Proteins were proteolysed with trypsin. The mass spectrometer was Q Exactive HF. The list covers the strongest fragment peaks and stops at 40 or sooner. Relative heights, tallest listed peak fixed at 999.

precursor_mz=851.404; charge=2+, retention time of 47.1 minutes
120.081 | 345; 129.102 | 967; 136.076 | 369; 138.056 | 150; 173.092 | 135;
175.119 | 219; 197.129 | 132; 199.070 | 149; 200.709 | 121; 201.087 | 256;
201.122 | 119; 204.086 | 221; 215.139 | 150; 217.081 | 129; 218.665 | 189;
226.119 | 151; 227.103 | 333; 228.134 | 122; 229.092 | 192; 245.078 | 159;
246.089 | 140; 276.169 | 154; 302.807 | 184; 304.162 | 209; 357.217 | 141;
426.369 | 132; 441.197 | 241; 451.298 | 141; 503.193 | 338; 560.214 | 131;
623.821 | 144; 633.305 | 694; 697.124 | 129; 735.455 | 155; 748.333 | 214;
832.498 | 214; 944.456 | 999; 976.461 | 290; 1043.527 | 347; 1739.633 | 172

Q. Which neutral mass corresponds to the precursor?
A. By the relation M = (m/z − 1.00728) × 2, M is 1700.793 Da.

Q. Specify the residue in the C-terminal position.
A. R, arginine.

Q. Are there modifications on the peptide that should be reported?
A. Yes, it carries acetylation on the N-terminus.

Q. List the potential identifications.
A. (+42.01)-ASMNGGVVPVDYGHTR [99%]

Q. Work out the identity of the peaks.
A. {"Imm-Y": 136.08, "a2+": 173.09, "y1+": 175.12, "b2+": 201.09, "int(NGG)": 229.09, "y2+": 276.17, "b5+": 503.19, "b6+": 560.21, "y5+": 633.31, "y6+": 748.33, "y8+": 944.46, "y9+": 1043.53}

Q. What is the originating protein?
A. BZIP domain-containing protein (CNMCM8927_005964, A0AAN5YVU5, Aspergillus lentulus), residues 2 to 17 (not unique: other genes encoding it, 1).